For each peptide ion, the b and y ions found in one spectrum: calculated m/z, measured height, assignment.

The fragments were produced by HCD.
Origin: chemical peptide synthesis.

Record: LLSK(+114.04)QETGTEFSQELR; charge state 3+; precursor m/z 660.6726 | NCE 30
175.119 17 y1
227.175 42 b2
288.203 21 y2
314.207 4 b3
316.672 6 y5^2
390.206 10 y6^2
417.246 20 y3
536.785 3 b9^2
545.304 29 y4
584.286 4 y10^2
632.336 100 y5
684.404 4 b5
779.405 98 y6
813.446 7 b6
833.905 15 y13^2
877.421 48 y14^2
908.447 47 y7
914.494 4 b7
933.963 10 y15^2
1009.495 16 y8
1066.516 38 y9
1167.564 26 y10
1296.607 14 y11
1424.665 10 y12

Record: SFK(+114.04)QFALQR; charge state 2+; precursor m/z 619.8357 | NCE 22
175.119 12 y1
235.108 5 b2
303.178 14 y2
416.262 23 y3
477.246 49 b3
487.299 32 y4
502.785 100 y7^2
576.320 10 y8^2
605.304 17 b4
634.367 36 y5
752.373 17 b5
762.426 59 y6
823.410 12 b6
936.494 14 b7
1004.564 16 y7
1064.552 14 b8

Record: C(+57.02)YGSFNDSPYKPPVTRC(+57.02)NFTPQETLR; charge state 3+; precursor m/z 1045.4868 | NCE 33
175.119 10 y1
288.203 3 y2
324.101 10 b2
381.123 11 b3
468.155 4 b4
743.405 6 y6
761.875 4 y12^2
811.409 4 y13^2
844.452 3 y7
859.936 11 y14^2
908.462 100 y15^2
972.510 11 y16^2
1054.041 5 y17^2
1102.568 35 y18^2
1105.564 3 y9
1146.084 31 y19^2
1203.597 12 y20^2
1260.619 12 y21^2
1334.153 4 y22^2
1377.669 4 y23^2
1406.180 8 y24^2

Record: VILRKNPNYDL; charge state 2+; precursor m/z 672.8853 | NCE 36
132.102 15 y1
213.160 52 b2
247.129 22 y2
362.745 22 b6^2
411.271 19 b7^2
468.293 22 b8^2
482.345 31 b4
549.825 14 b9^2
610.440 30 b5
621.288 19 y5
724.483 100 b6
935.578 42 b8
1132.611 24 y9

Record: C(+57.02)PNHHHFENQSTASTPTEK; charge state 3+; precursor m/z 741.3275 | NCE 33
147.113 24 y1
258.091 6 b2
276.155 19 y2
372.134 10 b3
392.159 32 b6^2
465.693 24 b7^2
474.256 100 y4
509.193 10 b4
530.214 26 b8^2
575.304 10 y5
587.236 44 b9^2
646.251 28 b5
651.265 46 b10^2
662.336 35 y6
694.781 21 b11^2
733.373 42 y7
745.305 11 b12^2
780.823 10 b13^2
783.310 21 b6
788.866 8 y14^2
834.420 55 y8
874.863 8 b15^2
921.452 76 y9
930.379 10 b7
982.946 7 y17^2
1049.511 6 y10
1059.421 7 b8
1163.554 17 y11
1292.596 10 y12

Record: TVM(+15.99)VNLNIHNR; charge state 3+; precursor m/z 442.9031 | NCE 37
175.119 66 y1
201.123 48 b2
213.614 14 y3^2
270.156 8 y4^2
289.162 52 y2
348.159 13 b3
426.221 98 y3
539.305 52 y4
653.348 81 y5
766.432 46 y6
880.475 100 y7
979.543 11 y8

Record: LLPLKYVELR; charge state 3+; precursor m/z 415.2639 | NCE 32
175.119 13 y1
227.175 16 b2
288.203 39 y2
404.240 22 y6^2
417.246 20 y3
460.782 11 y7^2
509.308 26 y8^2
516.314 29 y4
679.377 100 y5
807.472 82 y6
920.556 29 y7

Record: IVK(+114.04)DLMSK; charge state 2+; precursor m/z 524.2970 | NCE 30
147.113 17 y1
213.160 27 b2
234.145 16 y2
365.185 11 y3
418.221 10 y6^2
455.298 7 b3
467.755 36 y7^2
478.269 14 y4
570.325 5 b4
593.296 25 y5
683.409 3 b5
814.449 5 b6
835.434 100 y6
934.503 39 y7

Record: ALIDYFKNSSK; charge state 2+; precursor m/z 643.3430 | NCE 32
147.113 15 y1
185.128 100 b2
234.145 10 y2
298.213 11 b3
321.177 11 y3
413.239 17 b4
435.220 33 y4
437.227 24 y7^2
494.740 38 y8^2
551.282 77 y9^2
563.315 32 y5
576.303 4 b5
607.824 20 y10^2
710.383 46 y6
723.371 2 b6
873.446 46 y7
965.509 2 b8
988.473 98 y8
1052.541 2 b9
1101.557 51 y9
1139.573 1 b10

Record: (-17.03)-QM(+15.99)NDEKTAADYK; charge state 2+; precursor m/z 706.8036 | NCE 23
147.113 11 y1
259.075 4 b2
310.176 100 y2
373.118 5 b3
425.203 7 y3
463.235 3 y8^2
488.145 15 b4
496.240 6 y4
520.748 2 y9^2
567.277 8 y5
577.770 5 y10^2
617.187 7 b5
668.325 15 y6
796.420 9 y7
846.330 5 b7
917.367 5 b8
925.463 12 y8
988.404 2 b9
1103.431 64 b10
1266.494 4 b11

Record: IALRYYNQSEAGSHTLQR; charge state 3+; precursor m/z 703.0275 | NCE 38
175.119 77 y1
185.128 31 b2
303.178 19 y2
327.688 21 y5^2
371.204 7 y6^2
399.714 15 y7^2
416.262 35 y3
435.233 6 y8^2
447.745 5 b7^2
454.314 22 b4
517.309 69 y4
617.377 12 b5
654.368 44 y5
741.400 23 y6
780.440 37 b6
798.422 100 y7
869.459 90 y8
894.483 71 b7
997.496 7 y17^2
998.501 60 y9
1022.542 26 b8
1085.533 36 y10
1109.574 6 b9
1238.616 20 b10

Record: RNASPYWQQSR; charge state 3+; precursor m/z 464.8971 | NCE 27
175.119 6 y1
215.114 6 b4^2
259.638 2 y4^2
262.151 12 y2
263.640 8 b5^2
342.188 8 b3
352.677 9 y5^2
390.210 40 y3
429.220 68 b4
438.212 6 b7^2
482.735 5 y7^2
502.241 4 b8^2
518.268 77 y4
689.337 100 b6
704.347 76 y5
867.411 11 y6
875.416 10 b7
964.464 5 y7
1003.474 2 b8

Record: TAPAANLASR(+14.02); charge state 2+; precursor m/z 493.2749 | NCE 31
173.092 9 b2
189.135 5 y1
276.167 3 y2
347.204 15 y3
407.233 100 y8^2
442.751 3 y9^2
460.288 12 y4
574.331 20 y5
645.368 36 y6
716.405 30 y7
813.458 37 y8